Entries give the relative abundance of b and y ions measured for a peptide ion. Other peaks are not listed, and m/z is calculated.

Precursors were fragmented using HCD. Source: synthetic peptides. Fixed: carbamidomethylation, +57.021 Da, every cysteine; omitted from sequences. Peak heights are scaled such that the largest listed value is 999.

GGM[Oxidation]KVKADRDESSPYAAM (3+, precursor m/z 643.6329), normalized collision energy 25
150.058 443 y1
221.095 320 y2
262.086 6 b3
292.133 38 y3
489.249 15 b5
552.249 16 y5
602.293 8 b11^2
645.809 11 b12^2
689.325 138 b13^2
737.851 25 b14^2
819.383 462 b15^2
854.902 999 b16^2
890.420 719 b17^2

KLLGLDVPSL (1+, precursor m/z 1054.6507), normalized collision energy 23
316.187 26 y3
412.292 6 b4
415.255 7 y4
525.376 54 b5
640.403 154 b6
700.388 12 y7
739.471 999 b7
813.472 23 y8
836.524 25 b8
923.556 37 b9
926.556 20 y9

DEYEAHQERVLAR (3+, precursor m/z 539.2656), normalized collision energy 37
175.119 245 y1
245.077 371 b2
246.156 38 y2
307.708 35 y5^2
359.240 42 y3
372.230 56 y6^2
408.140 39 b3
436.259 195 y7^2
458.309 65 y4
504.789 489 y8^2
537.183 9 b4
540.307 999 y9^2
604.828 948 y10^2
614.410 31 y5
629.278 12 b10^2
686.360 974 y11^2
750.881 30 y12^2

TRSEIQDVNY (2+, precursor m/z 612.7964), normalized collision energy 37
182.081 144 y1
258.156 21 b2
294.161 9 b5^2
296.124 68 y2
345.188 13 b3
358.190 16 b6^2
415.704 18 b7^2
474.231 220 b4
522.259 7 b9^2
587.315 191 b5
715.373 134 b6
830.400 999 b7
929.469 84 b8
1043.512 61 b9

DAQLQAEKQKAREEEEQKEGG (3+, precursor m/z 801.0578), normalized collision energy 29
133.061 38 y2
187.071 406 b2
262.103 84 y3
315.130 999 b3
390.198 394 y4
428.214 405 b4
518.257 116 y5
556.273 111 b5
627.310 97 b6
631.286 83 y11^2
647.299 58 y6
684.373 78 b12^2
695.334 147 y12^2
748.894 89 b13^2
756.352 58 b7
759.363 118 y13^2
813.416 149 b14^2
823.411 264 y14^2
877.937 214 b15^2
887.932 293 y15^2
923.451 901 y16^2
942.458 500 b16^2
987.480 757 y17^2
1006.488 852 b17^2
1012.506 59 b9
1034.427 39 y9
1044.022 688 y18^2
1070.535 466 b18^2
1108.051 98 y19^2